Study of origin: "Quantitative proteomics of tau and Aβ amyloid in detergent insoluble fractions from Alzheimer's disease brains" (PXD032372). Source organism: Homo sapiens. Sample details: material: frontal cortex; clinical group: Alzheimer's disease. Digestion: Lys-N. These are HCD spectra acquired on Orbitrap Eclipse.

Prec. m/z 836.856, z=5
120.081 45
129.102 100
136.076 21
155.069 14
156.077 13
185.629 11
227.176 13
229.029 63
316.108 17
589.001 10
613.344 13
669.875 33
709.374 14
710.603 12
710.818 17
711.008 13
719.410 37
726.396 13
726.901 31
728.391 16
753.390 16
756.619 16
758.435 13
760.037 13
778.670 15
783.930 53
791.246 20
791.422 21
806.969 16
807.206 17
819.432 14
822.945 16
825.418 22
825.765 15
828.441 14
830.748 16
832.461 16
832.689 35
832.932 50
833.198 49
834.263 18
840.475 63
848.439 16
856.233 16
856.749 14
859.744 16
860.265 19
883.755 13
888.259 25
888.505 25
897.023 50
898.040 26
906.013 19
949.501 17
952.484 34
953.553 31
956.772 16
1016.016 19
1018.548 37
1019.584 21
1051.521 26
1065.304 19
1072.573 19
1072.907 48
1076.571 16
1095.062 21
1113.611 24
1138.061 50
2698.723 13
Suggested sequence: KAGTQIENIDEDFRDGLKLMLLLEVISGERLPKPERG
Reliability: fairly confident
Modifications: none
Chemical formula: C183H307N51O58S
Matched intensity: 30%
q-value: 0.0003
From protein: Alpha-actinin-4 (ACTN4, O43707)
Peak assignments: y11++ at 613.344 | y12++ at 669.875 | y13++ at 719.410 | y14++ at 783.930 | y15++ at 840.475 | y16++ at 897.023 | y17++ at 953.553 | y29+++ at 1113.611 | b7 at 728.391 | b18++ at 1016.016 | b19++ at 1072.573 | b20++ at 1138.061 | y16-NH3++ at 888.505 | b3-H2O++ at 120.081 | b8-NH3 at 825.418